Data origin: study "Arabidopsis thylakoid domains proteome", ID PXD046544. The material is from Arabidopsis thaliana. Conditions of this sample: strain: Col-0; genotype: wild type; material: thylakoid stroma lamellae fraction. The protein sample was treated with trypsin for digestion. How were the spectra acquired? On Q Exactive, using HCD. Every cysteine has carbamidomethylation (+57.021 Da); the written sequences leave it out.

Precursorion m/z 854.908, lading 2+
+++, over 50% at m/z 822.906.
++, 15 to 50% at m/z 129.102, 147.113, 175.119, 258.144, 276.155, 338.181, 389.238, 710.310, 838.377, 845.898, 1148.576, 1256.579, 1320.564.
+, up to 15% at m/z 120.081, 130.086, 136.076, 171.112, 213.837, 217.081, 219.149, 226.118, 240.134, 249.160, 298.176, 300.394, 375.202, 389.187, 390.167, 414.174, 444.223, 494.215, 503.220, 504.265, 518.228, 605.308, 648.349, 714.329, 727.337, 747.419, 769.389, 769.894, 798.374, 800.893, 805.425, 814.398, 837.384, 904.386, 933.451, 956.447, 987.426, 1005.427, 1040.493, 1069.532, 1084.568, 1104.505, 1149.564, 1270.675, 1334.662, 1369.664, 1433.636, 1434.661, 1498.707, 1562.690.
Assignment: (fo)-RNDTM(ox)ELTVTDIEK
Estimated confidence: toss-up, 55%
Other possibilities: RNDT(fo)M(ox)ELTVTDIEK (long shot, 5%)
Measured neutral mass: 1707.801 Da
Fragment assignments (top candidate): 129.102 is y1-H2O, 130.086 is y1-NH3, 147.113 is y1, 258.144 is y2-H2O, 276.155 is y2, 389.238 is y3, 390.167 is int(M(ox)EL), 414.174 is b3, 494.215 is b8-H2O++, 503.220 is b8++, 504.265 is y4, 605.308 is y5, 805.425 is y7, 822.906 is prec-CH4SO++, 845.898 is prec-H2O++, 904.386 is b7, 987.426 is b8-H2O, 1005.427 is b8, 1040.493 is b9-CH4SO, 1104.505 is b9, 1256.579 is b11-CH4SO, 1320.564 is b11, 1369.664 is b12-CH4SO, 1433.636 is b12, 1498.707 is b13-CH4SO, 1562.690 is b13